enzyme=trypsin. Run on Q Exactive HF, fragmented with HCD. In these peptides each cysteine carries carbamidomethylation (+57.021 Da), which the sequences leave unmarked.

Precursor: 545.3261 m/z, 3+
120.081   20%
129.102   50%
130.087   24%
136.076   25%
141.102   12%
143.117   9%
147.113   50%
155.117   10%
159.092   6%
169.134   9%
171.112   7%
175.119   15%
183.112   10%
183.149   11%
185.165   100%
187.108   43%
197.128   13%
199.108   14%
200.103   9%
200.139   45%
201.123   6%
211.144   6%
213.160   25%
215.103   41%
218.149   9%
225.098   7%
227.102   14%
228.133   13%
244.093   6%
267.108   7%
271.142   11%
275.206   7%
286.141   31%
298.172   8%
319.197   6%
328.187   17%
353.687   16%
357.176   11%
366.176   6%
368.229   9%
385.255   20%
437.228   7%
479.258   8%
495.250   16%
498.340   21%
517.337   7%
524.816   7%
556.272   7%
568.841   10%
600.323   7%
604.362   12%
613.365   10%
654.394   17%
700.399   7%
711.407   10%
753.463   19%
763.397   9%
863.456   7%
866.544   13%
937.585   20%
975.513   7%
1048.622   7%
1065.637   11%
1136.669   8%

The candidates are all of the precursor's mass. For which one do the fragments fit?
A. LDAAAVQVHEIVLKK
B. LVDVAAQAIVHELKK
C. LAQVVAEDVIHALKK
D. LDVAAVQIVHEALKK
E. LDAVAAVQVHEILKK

Option B. A count of matched b and y ions gives 3 for A, 14 for B, 3 for C, 5 for D and 3 for E.

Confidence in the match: very strong
Annotation: 147.113 -> y1; 275.206 -> y2; 517.337 -> y4; 654.394 -> y5; 753.463 -> y6; 866.544 -> y7; 937.585 -> y8; 1065.637 -> y9; 1136.669 -> y10; 568.841 -> y10^2+; 604.362 -> y11^2+; 711.407 -> y13^2+; 213.160 -> b2; 328.187 -> b3; 129.102 -> y1-18; 130.087 -> y1-17; 368.229 -> y6-18^2+; 1048.622 -> y9-17; 524.816 -> y9-17^2+; 185.165 -> a2; 271.142 -> int AAQ; 286.141 -> int DVA; 357.176 -> int DVAA; 366.176 -> int VHE; 479.258 -> int IVHE